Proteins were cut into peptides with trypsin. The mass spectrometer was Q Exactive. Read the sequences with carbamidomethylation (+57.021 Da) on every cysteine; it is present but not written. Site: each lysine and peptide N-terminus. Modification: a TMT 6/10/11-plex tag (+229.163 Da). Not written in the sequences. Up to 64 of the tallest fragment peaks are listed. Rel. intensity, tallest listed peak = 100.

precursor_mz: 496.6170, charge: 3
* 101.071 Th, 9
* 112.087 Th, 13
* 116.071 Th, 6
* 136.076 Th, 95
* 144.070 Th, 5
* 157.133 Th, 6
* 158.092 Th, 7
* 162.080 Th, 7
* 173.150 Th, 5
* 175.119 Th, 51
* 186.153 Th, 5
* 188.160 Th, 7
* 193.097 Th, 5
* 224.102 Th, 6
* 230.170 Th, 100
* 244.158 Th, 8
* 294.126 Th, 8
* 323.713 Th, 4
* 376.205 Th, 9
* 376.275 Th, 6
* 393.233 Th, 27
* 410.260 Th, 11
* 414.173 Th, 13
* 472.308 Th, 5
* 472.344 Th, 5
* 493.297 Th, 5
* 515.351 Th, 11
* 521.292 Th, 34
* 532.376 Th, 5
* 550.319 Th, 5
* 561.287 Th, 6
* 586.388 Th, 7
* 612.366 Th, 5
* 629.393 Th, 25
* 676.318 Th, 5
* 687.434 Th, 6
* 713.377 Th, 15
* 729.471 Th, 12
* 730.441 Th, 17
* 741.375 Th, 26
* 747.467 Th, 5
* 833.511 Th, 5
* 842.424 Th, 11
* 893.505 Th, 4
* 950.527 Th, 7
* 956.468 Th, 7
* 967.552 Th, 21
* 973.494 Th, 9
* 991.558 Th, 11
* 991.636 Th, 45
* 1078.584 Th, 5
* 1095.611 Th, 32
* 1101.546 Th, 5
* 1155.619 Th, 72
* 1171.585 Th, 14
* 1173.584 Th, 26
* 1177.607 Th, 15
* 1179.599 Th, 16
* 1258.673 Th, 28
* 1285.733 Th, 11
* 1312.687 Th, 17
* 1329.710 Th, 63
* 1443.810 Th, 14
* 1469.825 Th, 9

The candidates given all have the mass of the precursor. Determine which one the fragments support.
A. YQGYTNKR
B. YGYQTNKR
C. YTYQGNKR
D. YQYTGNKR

The answer is A. Matching the b and y ions to the spectrum gives 11 for A, 9 for B, 7 for C and 9 for D.

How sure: very high, 99%
Ion assignments:
- y1 +R, 175.119
- y2 +K, 532.376
- y3++ +N, 323.713
- y4 +T, 747.467
- y6 +GY, 967.552
- y7 +Q, 1095.611
- b1 +Y, 393.233
- b2 +Q, 521.292
- b4 +GY, 741.375
- b5 +T, 842.424
- b6 +N, 956.468
- y1-NH3, 158.092
- y2-NH3, 515.351
- y3-NH3, 629.393
- y4-NH3, 730.441
- y5-NH3, 893.505
- y6-NH3, 950.527
- y7-NH3, 1078.584
- b3-NH3, 561.287
- a2, 493.297
- a3, 550.319
- a4, 713.377
- Imm-Q, 101.071
- Imm-R-NH3, 112.087
- Imm-Y, 136.076
- whole tag, 230.170